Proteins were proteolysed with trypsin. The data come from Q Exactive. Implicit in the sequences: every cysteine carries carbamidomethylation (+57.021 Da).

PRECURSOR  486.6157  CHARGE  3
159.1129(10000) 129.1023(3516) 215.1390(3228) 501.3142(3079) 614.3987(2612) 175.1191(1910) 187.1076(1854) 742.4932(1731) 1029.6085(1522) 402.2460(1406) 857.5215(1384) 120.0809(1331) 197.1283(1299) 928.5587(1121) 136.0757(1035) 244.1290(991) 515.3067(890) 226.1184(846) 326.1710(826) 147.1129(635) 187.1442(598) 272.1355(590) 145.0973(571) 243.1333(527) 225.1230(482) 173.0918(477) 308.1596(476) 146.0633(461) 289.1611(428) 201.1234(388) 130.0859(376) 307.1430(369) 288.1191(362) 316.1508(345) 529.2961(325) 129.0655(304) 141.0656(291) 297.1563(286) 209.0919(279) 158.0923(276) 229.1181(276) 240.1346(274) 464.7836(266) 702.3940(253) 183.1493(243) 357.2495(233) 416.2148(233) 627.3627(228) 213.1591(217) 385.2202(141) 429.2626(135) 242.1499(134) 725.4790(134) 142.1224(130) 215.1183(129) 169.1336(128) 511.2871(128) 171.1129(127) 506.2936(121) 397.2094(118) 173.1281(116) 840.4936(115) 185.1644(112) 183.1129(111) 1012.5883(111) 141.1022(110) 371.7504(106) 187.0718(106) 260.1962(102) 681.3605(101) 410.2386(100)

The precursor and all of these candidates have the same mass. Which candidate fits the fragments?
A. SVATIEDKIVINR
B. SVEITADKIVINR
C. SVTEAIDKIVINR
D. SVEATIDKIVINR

SVEITADKIVINR, labeled B.

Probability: 99%
Peak labels: 159.1129 a2+, 215.1390 int. IT, 501.3142 y4+, 614.3987 y5+, 175.1191 y1+, 187.1076 b2+, 742.4932 y6+, 1029.6085 y9+, 402.2460 y3+, 857.5215 y7+, 197.1283 int. IT-H2O, 928.5587 y8+, 244.1290 int. DK, 515.3067 y9++, 187.1442 int. IT-CO, 272.1355 y2-NH3+, 145.0973 int. TA-CO, 243.1333 int. EI, 225.1230 int. EI-H2O, 173.0918 int. TA, 289.1611 y2+, 201.1234 int. VE-CO, 288.1191 int. TAD, 316.1508 b3+, 158.0923 y1-NH3+, 229.1181 int. VE, 464.7836 y8++, 416.2148 int. TADK, 627.3627 y11-H2O++, 213.1591 int. IV, 385.2202 y3-NH3+, 429.2626 y7++, 840.4936 y7-NH3+, 185.1644 int. IV-CO, 1012.5883 y9-NH3+, 371.7504 y6++, 187.0718 int. AD